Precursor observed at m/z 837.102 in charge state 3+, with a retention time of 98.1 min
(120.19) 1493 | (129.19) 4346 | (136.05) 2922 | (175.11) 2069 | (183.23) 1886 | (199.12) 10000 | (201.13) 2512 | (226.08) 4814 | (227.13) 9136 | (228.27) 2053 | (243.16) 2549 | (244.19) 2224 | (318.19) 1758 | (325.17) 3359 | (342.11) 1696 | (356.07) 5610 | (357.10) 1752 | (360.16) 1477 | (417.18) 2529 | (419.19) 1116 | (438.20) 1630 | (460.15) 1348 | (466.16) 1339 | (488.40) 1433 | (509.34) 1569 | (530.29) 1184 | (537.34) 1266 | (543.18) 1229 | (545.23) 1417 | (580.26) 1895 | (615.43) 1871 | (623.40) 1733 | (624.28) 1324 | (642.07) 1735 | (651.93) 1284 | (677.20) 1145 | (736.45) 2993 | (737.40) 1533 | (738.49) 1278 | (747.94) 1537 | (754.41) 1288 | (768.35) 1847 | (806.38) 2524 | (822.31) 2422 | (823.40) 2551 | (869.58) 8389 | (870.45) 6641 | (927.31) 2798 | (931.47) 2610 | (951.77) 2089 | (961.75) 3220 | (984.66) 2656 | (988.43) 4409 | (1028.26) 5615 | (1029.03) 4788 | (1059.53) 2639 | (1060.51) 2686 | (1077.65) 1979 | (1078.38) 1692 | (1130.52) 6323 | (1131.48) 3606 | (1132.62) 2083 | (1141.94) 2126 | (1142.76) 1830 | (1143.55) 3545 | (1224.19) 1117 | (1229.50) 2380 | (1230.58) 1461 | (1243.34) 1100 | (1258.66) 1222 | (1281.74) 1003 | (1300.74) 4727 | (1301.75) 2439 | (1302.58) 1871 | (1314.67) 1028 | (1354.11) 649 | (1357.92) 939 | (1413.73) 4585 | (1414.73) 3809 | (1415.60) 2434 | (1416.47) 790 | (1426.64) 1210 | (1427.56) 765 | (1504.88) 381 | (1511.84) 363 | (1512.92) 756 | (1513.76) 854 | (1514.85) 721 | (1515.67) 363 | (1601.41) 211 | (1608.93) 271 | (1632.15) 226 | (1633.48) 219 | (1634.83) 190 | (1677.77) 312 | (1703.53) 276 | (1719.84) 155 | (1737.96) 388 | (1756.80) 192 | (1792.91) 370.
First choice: LLEVSDDPQVLAVAAHDIGEYVR (secure, 99%)
Calculated monoisotopic mass: 2508.2860 Da
Intensity explained: 50%
Bond coverage: 16 of 22
Measured neutral mass: 2508.284 Da
Order not shown by the fragments: P8-Q9, H16-D17, G19-V22
Labelled peaks: 175.11 y1+ | 623.40 y5+ | 736.45 y6+ | 988.43 y8+ | 1059.53 y9+ | 530.29 y9++ | 1130.52 y10+ | 1229.50 y11+ | 615.43 y11++ | 1300.74 y12+ | 1413.73 y13+ | 1512.92 y14+ | 1737.96 y16+ | 869.58 y16++ | 580.26 y16+++ | 927.31 y17++ | 984.66 y18++ | 1028.26 y19++ | 1077.65 y20++ | 1141.94 y21++ | 227.13 b2+ | 356.07 b3+ | 419.19 y3-H2O+ | 747.94 y14-H2O++ | 754.41 b7-H2O+ | 1504.88 b15-NH3+ | 1756.80 b17-NH3+ | 199.12 a2+ | 136.05 immonium Y | 357.10 b3+ 13C | 737.40 y6+ 13C | 1131.48 y10+ 13C | 1230.58 y11+ 13C | 1301.75 y12+ 13C | 1414.73 y13+ 13C | 1513.76 y14+ 13C

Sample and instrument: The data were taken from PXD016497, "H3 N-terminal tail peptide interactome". Sample from Xenopus laevis. Streptavidin beads carrying biotinylated H3.3 tail peptides incubated with interphase or mitotic egg extracts, washed, on-bead trypsin/LysC digestion, C18 StageTip desalting; RSLCnano nanoLC coupled to an Orbitrap Fusion Tribrid; Sequest HF search (Proteome Discoverer). The sample: material: egg extract; extract: biotinylated H3.3 N-terminal tail peptide pull-down, streptavidin beads. Digest: trypsin. Fragmentation used: HCD. Low-resolution MS/MS; allow 0.5 m/z on fragment masses.